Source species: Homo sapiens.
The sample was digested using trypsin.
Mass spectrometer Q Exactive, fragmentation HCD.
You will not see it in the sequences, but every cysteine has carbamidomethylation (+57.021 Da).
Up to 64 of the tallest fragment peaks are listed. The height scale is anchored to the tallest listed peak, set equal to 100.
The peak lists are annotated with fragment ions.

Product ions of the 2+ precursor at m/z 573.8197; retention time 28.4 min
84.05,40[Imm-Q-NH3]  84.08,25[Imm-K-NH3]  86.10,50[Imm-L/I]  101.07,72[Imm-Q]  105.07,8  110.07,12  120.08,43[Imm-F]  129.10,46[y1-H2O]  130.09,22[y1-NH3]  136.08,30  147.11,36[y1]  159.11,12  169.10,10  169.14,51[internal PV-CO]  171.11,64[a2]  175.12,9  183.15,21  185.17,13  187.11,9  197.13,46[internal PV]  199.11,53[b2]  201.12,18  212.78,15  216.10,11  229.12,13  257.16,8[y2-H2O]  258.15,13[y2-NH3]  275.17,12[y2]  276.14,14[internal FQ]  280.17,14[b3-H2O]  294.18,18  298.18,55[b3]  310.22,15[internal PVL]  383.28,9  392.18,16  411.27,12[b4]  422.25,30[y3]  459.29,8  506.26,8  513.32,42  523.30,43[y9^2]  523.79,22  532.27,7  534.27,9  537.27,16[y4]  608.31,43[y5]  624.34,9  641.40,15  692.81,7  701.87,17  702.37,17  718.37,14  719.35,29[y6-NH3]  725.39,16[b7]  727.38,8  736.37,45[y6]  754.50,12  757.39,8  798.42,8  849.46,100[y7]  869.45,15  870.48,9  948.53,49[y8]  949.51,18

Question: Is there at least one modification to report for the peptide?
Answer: No, nothing to report.

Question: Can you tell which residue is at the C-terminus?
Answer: Lysine [K].

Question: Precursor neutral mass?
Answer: It is 1145.625 Da, since (m/z − 1.00728) × 2 gives that value.

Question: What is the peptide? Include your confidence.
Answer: TPVLQADFQK
ID confidence: secure
Competing matches: none

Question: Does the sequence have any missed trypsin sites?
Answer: No site was missed.

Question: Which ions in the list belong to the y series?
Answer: y1, y2, y3, y4, y5, y6, y7, y8 and y9.